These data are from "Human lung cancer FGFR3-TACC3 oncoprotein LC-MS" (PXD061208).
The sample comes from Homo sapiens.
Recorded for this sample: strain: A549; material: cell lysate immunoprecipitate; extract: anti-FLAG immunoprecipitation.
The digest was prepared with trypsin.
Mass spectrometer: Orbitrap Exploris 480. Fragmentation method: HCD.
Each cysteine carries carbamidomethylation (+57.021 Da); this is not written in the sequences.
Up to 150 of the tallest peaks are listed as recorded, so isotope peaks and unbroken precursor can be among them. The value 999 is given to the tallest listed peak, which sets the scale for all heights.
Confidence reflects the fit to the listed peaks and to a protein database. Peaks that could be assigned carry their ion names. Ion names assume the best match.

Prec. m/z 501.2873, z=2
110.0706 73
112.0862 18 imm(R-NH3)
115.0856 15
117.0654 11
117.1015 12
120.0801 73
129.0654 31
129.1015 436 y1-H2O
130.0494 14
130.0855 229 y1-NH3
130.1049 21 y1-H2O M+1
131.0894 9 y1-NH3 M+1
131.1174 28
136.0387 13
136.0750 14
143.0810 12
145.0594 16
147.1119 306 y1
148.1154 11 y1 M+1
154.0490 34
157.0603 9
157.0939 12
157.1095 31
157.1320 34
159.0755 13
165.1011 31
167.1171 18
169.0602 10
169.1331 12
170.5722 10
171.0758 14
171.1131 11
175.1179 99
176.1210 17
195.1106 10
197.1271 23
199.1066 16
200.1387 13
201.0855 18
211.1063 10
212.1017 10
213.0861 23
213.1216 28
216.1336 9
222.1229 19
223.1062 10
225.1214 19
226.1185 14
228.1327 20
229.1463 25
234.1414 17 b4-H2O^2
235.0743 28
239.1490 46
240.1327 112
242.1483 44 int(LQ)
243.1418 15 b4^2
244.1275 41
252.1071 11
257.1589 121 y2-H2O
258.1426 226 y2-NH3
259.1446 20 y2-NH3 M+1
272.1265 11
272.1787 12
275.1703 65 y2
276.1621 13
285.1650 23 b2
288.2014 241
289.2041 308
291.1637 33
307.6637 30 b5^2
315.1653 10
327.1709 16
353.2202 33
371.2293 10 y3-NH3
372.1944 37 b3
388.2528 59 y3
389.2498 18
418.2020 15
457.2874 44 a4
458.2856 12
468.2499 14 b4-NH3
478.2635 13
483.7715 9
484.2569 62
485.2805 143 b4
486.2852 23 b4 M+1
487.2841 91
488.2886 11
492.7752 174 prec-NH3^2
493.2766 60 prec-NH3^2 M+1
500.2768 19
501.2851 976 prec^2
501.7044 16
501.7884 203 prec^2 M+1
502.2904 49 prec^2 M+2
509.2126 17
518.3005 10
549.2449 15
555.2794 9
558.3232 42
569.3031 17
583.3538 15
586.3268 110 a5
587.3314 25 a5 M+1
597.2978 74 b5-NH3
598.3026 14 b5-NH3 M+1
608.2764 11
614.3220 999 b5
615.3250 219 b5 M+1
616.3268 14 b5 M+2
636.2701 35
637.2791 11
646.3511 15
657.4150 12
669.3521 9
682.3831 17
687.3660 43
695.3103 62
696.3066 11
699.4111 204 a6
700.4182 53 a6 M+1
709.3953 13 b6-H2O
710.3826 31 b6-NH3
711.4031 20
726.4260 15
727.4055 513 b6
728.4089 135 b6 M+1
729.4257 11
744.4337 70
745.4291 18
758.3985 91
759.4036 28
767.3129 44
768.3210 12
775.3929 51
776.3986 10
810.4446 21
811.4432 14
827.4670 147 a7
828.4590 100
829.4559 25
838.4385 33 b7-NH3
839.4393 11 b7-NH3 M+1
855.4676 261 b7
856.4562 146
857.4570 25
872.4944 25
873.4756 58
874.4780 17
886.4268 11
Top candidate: RQSLELQK
Posterior probability: 99%
Modifications: none | Elemental formula: C42H76N14O14 | Calculated monoisotopic mass: 1000.5665 Da | Mass error: -6.5 ppm | Cleavages seen: 6 of 7 | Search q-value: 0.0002 | From protein: Tyrosine-protein kinase BAZ1B (BAZ1B, Q9UIG0) | Residues: 1340-1347 | Order taken from the database: R1-Q2